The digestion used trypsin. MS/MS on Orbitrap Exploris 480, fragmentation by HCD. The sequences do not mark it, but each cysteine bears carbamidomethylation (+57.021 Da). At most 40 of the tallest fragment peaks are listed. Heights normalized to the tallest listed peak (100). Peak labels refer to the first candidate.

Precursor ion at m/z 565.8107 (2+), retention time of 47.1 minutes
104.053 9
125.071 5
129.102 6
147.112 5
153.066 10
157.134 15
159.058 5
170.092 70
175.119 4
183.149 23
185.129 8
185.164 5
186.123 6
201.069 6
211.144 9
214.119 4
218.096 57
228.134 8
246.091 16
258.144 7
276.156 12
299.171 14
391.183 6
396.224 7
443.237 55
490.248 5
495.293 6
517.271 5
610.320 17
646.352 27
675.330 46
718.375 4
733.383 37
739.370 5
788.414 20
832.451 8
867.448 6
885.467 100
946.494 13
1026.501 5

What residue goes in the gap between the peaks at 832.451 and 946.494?
That is a gap of 114.043, so it matches asparagine (N) (residue mass 114.043).

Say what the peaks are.
733.383 y7 | 646.352 y6 | 157.134 a2 | 299.171 b3 | 946.494 y9 | 832.451 y8 | 185.129 b2 | 175.119 y1

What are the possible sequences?
ALNVSPSTVSR (0.99)
Likely interfering peptide: NMPIGQVDEK/2 at m/z 565.78, with 147.112 y1 | 246.091 b2 | 276.156 y2 | 391.183 y3 | 490.248 y4 | 675.330 y6 | 788.414 y7 | 885.467 y8